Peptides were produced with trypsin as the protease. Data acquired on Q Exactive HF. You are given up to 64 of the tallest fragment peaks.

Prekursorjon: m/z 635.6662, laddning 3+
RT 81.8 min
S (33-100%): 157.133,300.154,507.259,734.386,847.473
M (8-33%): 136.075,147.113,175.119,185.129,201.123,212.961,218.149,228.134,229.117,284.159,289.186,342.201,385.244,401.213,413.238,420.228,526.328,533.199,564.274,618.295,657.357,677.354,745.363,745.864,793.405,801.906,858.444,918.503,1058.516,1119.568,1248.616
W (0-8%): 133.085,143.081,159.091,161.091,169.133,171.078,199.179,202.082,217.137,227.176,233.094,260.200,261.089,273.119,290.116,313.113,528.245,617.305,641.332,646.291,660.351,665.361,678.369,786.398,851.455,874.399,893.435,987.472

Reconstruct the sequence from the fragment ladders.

The precursor at m/z 635.6662 with charge 3+ has a neutral mass of 1903.977 Da.

y ions: C-terminus first, starting mass water plus a proton (19.018):
y1 147.113: +128.095 = K
y2 218.149: +71.036 = A
y3 289.186: +71.037 = A
y4 420.228: +131.042 = M
y5 507.259: +87.031 = S
y7 734.386: +227.127 = a gap, perhaps A + R, or L/I + N, or Q + V
y8 847.473: +113.087 = L/I
y9 918.503: +71.030 = A
y11 1119.568: +201.065 = a gap, perhaps N + S
y12 1248.616: +129.048 = E
From the final y ion to the full peptide (MH+): 656.37 = a gap, not read here

Reading the b ions from the N-terminus, with a proton (1.007) as the start:
b2 185.129: +184.122 = a gap, perhaps A + L/I
b3 300.154: +115.025 = D
b4 413.238: +113.084 = L/I
b5 526.328: +113.090 = L/I
b6 657.357: +131.029 = M
b7 786.398: +129.041 = E
b9 987.472: +201.074 = a gap, perhaps N + S
b10 1058.516: +71.044 = A

So far the sequence reads <gap 184.122>DLLME<gap 201.074>AL<gap 227.127>SMAAK, with masses in place of the unread parts. Read L as L or I.

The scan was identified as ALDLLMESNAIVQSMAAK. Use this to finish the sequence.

The gap of 184.122 is AL, calculated 184.121.
The gap of 201.074 is SN, calculated 201.075.
The gap of 227.127 is VQ, calculated 227.127.
The whole peptide comes to 1903.975 Da, against 1903.977 measured.

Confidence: secure
Assigned peaks:
147.11  y1
218.15  y2
289.19  y3
420.23  y4
507.26  y5
734.39  y7
847.47  y8
918.50  y9
1119.57  y11
1248.62  y12
185.13  b2
300.15  b3
413.24  b4
526.33  b5
657.36  b6
786.40  b7
987.47  b9
1058.52  b10
201.12  y2-NH3
617.31  y6-H2O
618.30  y6-NH3
157.13  a2
385.24  a4
143.08  int AA
199.18  int LL-CO
202.08  int SN
227.18  int LL
228.13  int VQ
229.12  int LD
233.09  int ME-CO
261.09  int ME
273.12  int SNA
290.12  int SMA
342.20  int LDL